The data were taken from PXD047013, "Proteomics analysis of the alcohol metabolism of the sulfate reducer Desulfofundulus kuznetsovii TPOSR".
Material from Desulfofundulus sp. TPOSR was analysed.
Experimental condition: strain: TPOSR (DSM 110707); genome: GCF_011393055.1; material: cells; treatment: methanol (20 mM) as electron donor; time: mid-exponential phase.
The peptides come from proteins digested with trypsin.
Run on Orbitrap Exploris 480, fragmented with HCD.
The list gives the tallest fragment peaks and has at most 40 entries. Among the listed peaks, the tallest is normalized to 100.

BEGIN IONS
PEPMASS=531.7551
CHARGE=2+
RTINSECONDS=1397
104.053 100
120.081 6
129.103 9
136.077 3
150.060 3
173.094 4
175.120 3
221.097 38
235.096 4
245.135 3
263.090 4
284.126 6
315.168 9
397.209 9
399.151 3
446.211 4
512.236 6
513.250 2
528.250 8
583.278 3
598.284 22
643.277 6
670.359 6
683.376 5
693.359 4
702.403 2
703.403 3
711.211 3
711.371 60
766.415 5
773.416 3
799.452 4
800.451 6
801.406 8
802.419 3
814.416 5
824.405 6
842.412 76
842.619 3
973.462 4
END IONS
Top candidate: KADPGELMMA
Certainty: secure, 99%
Modifications: none; Formula: C44H75N11O15S2; Monoisotopic mass: 1061.4886 Da; Termini: one end was not made by the enzyme; Order not fixed by the main ion series: K1-D3, P4-E6
Peak annotations: 221.097 [y2], 315.168 [b3], 598.284 [b6], 711.371 [b7], 842.412 [b8], 973.462 [b9], 693.359 [b7-H2O], 824.405 [b8-H2O], 683.376 [a7], 814.416 [a8], 235.096 [int. MM-CO], 245.135 [int. LM], 263.090 [int. MM], 284.126 [int. ADP], 397.209 [int. PGEL], 399.151 [int. DPGE], 528.250 [int. PGELM], 104.053 [immonium M]